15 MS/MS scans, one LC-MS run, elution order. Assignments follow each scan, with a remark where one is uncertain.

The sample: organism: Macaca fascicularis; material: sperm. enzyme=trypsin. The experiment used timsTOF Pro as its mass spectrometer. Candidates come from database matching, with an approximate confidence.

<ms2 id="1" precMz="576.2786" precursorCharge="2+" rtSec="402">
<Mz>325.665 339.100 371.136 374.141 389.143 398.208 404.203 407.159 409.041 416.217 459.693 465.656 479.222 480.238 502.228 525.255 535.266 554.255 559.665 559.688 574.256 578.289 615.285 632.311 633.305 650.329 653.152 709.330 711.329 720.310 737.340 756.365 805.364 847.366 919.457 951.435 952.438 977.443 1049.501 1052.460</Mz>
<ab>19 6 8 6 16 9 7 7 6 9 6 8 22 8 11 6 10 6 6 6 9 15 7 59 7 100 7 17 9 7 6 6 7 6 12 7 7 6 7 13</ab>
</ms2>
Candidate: VTNQMVTAC[Carbamidomethyl]K, probability 25% or MTS[Dehydrated]SLPHSPGR, probability 15% or MTSS[Dehydrated]LPHSPGR, probability 15% or MT[Dehydrated]SSLPHSPGR, probability 5% or another sequence or form, probability 40%
Interpreted peaks (best match):
y_4+ 479.222
b_5+ 574.256
y_5+ 578.289
y_6+ 709.330
b_7-H2O+ 756.365
y_8+ 951.435
y_8+ isotope 952.438
y_9+ 1052.460

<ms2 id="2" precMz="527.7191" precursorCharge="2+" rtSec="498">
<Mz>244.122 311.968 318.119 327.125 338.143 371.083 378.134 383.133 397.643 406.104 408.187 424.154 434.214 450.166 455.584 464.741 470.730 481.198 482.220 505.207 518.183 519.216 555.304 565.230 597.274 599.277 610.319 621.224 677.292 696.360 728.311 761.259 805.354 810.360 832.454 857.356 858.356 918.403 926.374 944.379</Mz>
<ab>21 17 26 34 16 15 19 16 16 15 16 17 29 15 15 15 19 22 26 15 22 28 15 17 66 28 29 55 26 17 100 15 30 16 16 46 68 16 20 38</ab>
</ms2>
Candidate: QS[Dehydrated]EMYVC[Carbamidomethyl]R, probability 85% or another sequence or form, probability 15%
Interpreted peaks:
y_2-NH3+ 318.119
b_3+ 327.125
y_3+ 434.214
y_4+ 597.274
b_5+ 621.224
y_5+ 728.311
y_6+ 857.356
y_7+ 926.374

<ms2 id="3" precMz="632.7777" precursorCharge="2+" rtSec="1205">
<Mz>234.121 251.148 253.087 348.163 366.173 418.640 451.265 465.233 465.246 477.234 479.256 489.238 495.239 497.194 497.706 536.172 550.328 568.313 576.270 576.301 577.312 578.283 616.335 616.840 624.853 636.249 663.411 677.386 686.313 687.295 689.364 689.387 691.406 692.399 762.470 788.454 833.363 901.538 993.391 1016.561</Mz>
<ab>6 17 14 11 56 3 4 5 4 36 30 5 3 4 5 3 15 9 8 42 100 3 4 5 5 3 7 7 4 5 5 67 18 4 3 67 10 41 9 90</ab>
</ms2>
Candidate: TGIC[Carbamidomethyl]EQSLYGH, probability 50% or another sequence or form, probability 50%
Interpreted peaks:
y_4+ 489.238
y_5+ 576.270
y_6-H2O+ 686.313
y_7+ 833.363
y_8+ 993.391

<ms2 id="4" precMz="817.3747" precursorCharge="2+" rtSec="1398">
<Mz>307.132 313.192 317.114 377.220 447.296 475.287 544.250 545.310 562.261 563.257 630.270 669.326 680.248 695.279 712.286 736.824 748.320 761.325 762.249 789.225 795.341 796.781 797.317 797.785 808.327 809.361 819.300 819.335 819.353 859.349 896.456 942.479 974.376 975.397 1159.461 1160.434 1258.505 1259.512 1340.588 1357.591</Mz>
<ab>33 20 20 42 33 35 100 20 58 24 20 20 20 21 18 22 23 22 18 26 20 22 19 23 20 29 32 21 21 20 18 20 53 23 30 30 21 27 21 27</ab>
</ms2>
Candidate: YLVVNADE[Dehydrated]GEPGTC[Carbamidomethyl]K, probability 30% or YLVVNAD[Dehydrated]EGEPGTC[Carbamidomethyl]K, probability 5% or another sequence or form, probability 65%
Interpreted peaks (best match):
b_4+ 475.287
y_5-H2O+ 544.250
y_5+ 562.261
y_7+ 748.320
y_8+ 859.349
y_9+ 974.376
y_11+ 1159.461
y_12+ 1258.505
y_12+ isotope 1259.512
y_13+ 1357.591

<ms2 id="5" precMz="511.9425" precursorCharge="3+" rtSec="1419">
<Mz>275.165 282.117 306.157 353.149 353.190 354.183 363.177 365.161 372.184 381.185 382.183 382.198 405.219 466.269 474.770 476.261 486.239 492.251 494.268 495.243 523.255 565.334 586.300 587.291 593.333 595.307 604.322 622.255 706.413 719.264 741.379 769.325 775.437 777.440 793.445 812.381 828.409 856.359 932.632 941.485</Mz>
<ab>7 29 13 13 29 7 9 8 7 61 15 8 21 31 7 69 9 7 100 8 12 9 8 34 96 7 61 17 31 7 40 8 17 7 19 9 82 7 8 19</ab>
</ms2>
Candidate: no peptide assigned

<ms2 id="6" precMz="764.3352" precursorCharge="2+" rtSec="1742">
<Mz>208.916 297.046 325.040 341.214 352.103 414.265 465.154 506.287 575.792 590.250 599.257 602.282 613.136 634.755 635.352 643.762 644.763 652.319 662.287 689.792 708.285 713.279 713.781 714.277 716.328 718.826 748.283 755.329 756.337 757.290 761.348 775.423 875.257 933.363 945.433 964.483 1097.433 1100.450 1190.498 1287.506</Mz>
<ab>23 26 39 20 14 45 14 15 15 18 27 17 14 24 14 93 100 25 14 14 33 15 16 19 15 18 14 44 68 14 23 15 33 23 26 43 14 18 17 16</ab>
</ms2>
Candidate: HSIMDEYGYEVGK, probability 50% or another sequence or form, probability 50%
Interpreted peaks:
y_6+ 652.319
b_6+ 713.279
precursor-H2O++ 755.329
b_8+ 933.363
y_10+ 1190.498

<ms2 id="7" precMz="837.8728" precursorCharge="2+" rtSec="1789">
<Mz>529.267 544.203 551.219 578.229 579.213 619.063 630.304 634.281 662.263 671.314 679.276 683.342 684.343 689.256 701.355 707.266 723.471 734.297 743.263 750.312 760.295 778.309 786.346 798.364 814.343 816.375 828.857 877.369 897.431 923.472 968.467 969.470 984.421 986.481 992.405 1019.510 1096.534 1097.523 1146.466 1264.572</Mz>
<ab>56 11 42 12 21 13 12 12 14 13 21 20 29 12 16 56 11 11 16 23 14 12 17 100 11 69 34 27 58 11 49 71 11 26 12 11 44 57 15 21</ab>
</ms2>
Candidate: GYDGWQAVDAT[Dehydrated]PQER, probability 20% or GYDGWQAVD[Dehydrated]ATPQER, probability 15% or another sequence or form, probability 65%
Interpreted peaks (best match):
y_4+ 529.267
a_5+ 551.219
b_5+ 579.213
a_6+ 679.276
y_6+ 683.342
b_6-H2O+ 689.256
b_6+ 707.266
a_7+ 750.312
b_7-H2O+ 760.295
b_7+ 778.309
y_7+ 798.364
precursor-H2O++ 828.857
b_8+ 877.369
y_8+ 897.431
y_9+ 968.467
b_9+ 992.405
y_10+ 1096.534
b_11+ 1146.466
y_11-H2O+ 1264.572

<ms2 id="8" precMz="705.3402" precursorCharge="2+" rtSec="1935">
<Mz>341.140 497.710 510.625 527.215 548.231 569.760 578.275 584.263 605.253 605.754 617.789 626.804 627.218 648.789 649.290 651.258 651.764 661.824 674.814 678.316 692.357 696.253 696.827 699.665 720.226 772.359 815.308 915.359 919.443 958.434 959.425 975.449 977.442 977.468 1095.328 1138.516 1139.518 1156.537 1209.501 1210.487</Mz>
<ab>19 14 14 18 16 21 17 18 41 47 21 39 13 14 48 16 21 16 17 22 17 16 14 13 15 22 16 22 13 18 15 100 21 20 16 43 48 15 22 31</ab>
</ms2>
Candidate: unassigned

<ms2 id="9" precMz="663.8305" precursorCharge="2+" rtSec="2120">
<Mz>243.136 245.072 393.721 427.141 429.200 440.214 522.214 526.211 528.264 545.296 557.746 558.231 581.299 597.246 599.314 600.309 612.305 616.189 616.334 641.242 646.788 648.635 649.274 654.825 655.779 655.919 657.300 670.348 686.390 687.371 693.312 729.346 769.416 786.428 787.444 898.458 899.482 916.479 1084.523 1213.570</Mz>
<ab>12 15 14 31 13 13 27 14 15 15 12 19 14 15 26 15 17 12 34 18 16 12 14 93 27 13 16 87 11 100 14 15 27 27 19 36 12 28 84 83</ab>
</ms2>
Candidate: unidentified

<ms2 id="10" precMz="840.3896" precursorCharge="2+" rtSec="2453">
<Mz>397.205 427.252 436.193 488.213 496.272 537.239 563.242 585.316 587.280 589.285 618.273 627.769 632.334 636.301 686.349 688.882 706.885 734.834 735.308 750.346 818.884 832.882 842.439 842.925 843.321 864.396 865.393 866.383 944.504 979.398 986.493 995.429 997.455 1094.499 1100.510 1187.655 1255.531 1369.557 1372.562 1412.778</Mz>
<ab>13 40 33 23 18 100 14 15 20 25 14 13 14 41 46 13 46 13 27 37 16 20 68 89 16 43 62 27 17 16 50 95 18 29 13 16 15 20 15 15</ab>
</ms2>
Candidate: WTSTSMPWAAAKDGK[Carbamyl], probability 25% or WTSTSMPWAAAK[Carbamyl]DGK, probability 15% or another sequence or form, probability 60%
Interpreted peaks (best match):
b_5+ 563.242
y_6+ 632.334
y_7-NH3+ 686.349
y_9+ 986.493
y_10-NH3+ 1100.510

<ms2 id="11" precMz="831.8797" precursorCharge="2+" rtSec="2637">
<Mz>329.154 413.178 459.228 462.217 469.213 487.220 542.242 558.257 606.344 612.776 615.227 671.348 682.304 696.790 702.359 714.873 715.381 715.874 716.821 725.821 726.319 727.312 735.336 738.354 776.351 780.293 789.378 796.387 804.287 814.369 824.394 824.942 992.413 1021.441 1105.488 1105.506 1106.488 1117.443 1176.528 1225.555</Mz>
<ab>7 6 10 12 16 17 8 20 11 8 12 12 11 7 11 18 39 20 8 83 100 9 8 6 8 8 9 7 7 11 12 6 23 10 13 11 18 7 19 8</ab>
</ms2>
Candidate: ASAAWALC[Carbamidomethyl]PC[Carbamidomethyl]IEN[Deamidated]AK, probability 75% or another sequence or form, probability 25%
Interpreted peaks:
y_4+ 462.217
b_5-H2O+ 469.213
b_5+ 487.220
b_6+ 558.257
b_7+ 671.348
y_6+ 735.336
y_7-H2O+ 814.369
y_8+ 992.413
y_9+ 1105.506
y_10+ 1176.528

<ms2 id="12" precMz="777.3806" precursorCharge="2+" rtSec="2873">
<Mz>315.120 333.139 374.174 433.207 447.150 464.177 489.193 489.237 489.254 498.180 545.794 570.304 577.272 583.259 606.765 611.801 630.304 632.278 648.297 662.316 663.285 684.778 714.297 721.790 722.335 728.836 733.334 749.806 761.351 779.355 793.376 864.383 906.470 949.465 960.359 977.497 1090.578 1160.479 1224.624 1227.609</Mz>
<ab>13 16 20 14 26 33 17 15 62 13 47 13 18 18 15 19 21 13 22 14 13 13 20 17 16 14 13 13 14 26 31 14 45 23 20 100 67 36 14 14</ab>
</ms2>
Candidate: IGEHTPSALAIMENA, probability 80% or another sequence or form, probability 20%
Interpreted peaks:
y_3+ 333.139
internal IME 374.174
y_4-NH3+ 447.150
y_4+ 464.177
b_10++ 489.254
b_11++ 545.794
y_5+ 577.272
y_6+ 648.297
b_7+ 722.335
b_8+ 793.376
b_9+ 906.470
b_10+ 977.497
b_11+ 1090.578

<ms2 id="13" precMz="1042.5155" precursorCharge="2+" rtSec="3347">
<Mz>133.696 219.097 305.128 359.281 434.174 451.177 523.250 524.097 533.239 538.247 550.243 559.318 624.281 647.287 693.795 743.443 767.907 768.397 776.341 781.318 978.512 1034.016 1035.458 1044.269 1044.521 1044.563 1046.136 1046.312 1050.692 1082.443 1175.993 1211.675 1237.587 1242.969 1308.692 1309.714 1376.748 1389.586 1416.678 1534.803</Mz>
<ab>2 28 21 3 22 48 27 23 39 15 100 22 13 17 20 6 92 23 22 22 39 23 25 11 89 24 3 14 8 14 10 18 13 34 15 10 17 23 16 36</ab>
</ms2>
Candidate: YSAEVPEPEPLELAVQNAK, probability 85% or another sequence or form, probability 15%
Interpreted peaks:
b_4+ 451.177
b_5+ 550.243
y_5+ 559.318
y_7+ 743.443
y_14++ 767.907
b_7+ 776.341
precursor-NH3++ 1034.016
y_11+ 1211.675
y_12+ 1308.692
y_14+ 1534.803

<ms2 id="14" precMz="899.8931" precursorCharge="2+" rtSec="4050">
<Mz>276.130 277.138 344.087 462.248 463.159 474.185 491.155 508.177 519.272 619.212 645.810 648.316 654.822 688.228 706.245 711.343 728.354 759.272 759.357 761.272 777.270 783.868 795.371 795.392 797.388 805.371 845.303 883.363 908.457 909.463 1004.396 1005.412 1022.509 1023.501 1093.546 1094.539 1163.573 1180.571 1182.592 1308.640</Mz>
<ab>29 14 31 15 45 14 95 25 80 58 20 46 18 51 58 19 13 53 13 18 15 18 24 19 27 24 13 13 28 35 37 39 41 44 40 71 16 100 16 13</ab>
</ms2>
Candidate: C[Pyro-carbamidomethyl]AEFQSANLFEGSDLK, probability 70% or another sequence or form, probability 30%
Interpreted peaks:
internal FQ 276.130
b_3+ 344.087
y_4+ 462.248
a_4+ 463.159
b_4+ 491.155
y_5+ 519.272
b_5+ 619.212
y_12-H2O++ 645.810
y_6+ 648.316
y_12++ 654.822
b_6-H2O+ 688.228
b_6+ 706.245
y_13++ 728.354
b_7-H2O+ 759.272
b_7+ 777.270
y_14-H2O++ 783.868
y_7+ 795.392
y_8+ 908.457
b_9+ 1004.396
y_9+ 1022.509
y_10+ 1093.546
y_11+ 1180.571
y_12+ 1308.640

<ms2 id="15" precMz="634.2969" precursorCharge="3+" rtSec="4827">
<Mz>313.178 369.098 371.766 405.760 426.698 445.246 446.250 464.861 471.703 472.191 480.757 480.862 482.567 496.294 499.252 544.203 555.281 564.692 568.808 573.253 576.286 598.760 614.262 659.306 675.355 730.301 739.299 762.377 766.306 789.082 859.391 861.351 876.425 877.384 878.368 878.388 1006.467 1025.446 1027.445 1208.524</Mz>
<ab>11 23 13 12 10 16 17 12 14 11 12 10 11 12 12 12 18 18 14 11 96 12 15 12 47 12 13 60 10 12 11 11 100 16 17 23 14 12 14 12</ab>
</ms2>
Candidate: TTGYPQTEGLLGDC[Carbamidomethyl]M[Oxidation]LK via the M+1 peak, probability 35% or another sequence or form, probability 65%
Interpreted peaks:
y_7++ 426.698
y_10++ 576.286
y_6+ 739.299
b_8-NH3+ 861.351
b_8+ 878.388